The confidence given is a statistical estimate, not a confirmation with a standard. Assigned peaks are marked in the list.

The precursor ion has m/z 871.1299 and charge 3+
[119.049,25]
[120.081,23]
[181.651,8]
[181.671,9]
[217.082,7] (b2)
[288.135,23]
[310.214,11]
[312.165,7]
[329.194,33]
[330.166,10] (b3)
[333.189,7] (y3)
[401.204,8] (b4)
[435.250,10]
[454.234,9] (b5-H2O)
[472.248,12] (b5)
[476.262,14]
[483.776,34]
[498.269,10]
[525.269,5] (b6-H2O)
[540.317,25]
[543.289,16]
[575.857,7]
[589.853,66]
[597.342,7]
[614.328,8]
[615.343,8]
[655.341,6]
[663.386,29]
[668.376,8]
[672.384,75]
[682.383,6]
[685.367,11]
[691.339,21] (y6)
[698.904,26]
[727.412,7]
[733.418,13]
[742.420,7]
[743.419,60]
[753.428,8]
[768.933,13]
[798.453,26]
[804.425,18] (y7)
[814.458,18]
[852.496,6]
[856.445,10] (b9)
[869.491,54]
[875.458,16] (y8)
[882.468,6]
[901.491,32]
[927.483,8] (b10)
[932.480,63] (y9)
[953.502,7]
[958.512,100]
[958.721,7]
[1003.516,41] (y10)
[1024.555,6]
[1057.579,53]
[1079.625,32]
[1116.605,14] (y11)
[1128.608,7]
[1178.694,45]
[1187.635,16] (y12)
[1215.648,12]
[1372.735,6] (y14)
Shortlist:
#1 SELAAAEALAAQLNAALAGALTEQSAR, 99%
Chemical formula: C110H187N33O40
Monoisotopic mass: 2610.3613 Da
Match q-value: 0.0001
Protein: Chromosome partition protein Smc (smc, P9WGF3)
Location: 672-698
Organism: Mycobacterium tuberculosis
Observed mass: 2610.368 Da
Order not fixed by the main ion series: S1-E2, A6-L9, A11-L13, N14-A15, T22-Q24, S25-R27

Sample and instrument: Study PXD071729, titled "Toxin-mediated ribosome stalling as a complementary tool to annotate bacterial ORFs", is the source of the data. The origin of the sample is Mycobacterium tuberculosis H37Rv. Proteins were cut into peptides with trypsin. The instrument was Orbitrap Eclipse.